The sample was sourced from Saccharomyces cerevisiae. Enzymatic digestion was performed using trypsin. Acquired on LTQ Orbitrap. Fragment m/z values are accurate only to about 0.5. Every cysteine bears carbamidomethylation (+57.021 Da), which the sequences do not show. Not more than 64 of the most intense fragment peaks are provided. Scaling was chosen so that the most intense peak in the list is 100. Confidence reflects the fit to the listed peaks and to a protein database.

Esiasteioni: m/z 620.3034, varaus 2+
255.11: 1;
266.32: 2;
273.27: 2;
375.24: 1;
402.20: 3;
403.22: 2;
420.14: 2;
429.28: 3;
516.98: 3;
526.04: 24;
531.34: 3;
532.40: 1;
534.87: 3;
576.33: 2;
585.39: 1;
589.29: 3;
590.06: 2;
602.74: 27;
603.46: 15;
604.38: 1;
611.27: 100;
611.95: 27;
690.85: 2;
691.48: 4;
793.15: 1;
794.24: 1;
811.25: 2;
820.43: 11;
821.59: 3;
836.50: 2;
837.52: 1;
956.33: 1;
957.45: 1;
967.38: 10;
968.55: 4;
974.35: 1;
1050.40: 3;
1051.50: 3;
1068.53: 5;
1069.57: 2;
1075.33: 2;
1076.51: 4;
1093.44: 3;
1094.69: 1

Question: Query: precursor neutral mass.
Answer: The m/z less the proton mass (1.00728), all multiplied by 2, is 1238.592 Da.

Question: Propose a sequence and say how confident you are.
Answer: GNTFEDFYLK(+6)
Assignment confidence: confident
Lower-ranked matches: none close

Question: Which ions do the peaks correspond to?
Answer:
255.11	b3-H2O
273.27	b3
402.20	b4-H2O
420.14	b4
429.28	y3
526.04	y8-H2O++
531.34	b5-H2O
534.87	y8++
576.33	y4
611.27	parent-H2O++
691.48	y5
820.43	y6
821.59	y6 13C
956.33	b8-H2O
967.38	y7
968.55	y7 13C
974.35	b8
1068.53	y8

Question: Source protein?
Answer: ATP-dependent RNA helicase DHH1 (DHH1, P39517), residues 45 to 54.